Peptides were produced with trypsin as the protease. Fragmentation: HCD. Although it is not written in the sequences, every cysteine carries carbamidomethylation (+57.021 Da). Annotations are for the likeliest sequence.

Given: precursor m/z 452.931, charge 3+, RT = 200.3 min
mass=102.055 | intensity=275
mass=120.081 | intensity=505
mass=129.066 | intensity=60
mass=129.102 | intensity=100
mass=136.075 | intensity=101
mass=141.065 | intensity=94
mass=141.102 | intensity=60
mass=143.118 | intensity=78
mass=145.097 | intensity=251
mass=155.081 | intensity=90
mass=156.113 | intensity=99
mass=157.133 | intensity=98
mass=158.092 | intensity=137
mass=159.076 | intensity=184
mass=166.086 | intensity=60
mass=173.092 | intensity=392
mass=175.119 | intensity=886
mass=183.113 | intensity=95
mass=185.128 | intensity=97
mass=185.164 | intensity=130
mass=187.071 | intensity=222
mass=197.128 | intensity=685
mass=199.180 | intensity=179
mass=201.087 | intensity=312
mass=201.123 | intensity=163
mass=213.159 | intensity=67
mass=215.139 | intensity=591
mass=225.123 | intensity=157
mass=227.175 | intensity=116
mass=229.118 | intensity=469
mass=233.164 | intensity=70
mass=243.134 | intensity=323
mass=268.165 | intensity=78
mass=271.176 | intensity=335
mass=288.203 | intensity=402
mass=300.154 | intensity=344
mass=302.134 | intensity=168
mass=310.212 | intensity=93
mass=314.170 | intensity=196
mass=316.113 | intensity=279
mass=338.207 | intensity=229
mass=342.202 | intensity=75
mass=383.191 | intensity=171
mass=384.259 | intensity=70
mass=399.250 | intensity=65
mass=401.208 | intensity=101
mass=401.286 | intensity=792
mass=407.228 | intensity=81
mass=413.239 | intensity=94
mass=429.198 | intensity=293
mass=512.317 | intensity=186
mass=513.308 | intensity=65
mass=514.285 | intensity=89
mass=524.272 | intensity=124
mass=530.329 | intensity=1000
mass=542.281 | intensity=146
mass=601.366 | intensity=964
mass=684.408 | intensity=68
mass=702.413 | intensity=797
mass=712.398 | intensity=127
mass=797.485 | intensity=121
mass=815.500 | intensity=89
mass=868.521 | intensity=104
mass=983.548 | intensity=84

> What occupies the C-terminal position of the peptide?
Arginine, i.e. R.

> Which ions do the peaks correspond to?
175.119 is y1 +R | 288.203 is y2 +L | 401.286 is y3 +I | 530.329 is y4 +E | 601.366 is y5 +A | 702.413 is y6 +T | 815.500 is y7 +L | 243.134 is b2 +EL | 542.281 is b5 +IDA | 158.092 is y1-NH3 | 271.176 is y2-NH3 | 384.259 is y3-NH3 | 512.317 is y4-H2O | 684.408 is y6-H2O | 797.485 is y7-H2O | 399.250 is y7-H2O^2+ | 868.521 is y8-H2O | 983.548 is y9-H2O | 225.123 is b2-H2O | 338.207 is b3-H2O | 524.272 is b5-H2O | 102.055 is a1 | 215.139 is a2 | 514.285 is a5 | 145.097 is internal-TA-CO | 155.081 is internal-TA-H2O | 157.133 is internal-AL-CO | 159.076 is internal-DA-CO | 173.092 is internal-TA | 185.128 is internal-AL | 187.071 is internal-DA | 199.180 is internal-LI-CO | 201.087 is internal-AE | 201.123 is internal-ID-CO | 227.175 is internal-LI | 229.118 is internal-ID | 300.154 is internal-IDA | 302.134 is internal-TAE | 314.170 is internal-AEI | 342.202 is internal-LID | 413.239 is internal-LIDA

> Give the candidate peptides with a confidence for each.
ELIDALTAEILR
Assignment confidence: 99%
Other candidates: none close

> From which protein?
Spindle and centriole-associated protein 1 (SPICE1, Q8N0Z3), residues 409 to 420.

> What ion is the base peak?
m/z: 530.329 | Ion: y4 | Description: the last 4 residues (EILR), charge 1+

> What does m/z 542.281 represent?
Ion: b5. m/z: 542.281. Corresponds to the first 5 residues (ELIDA), charge 1+.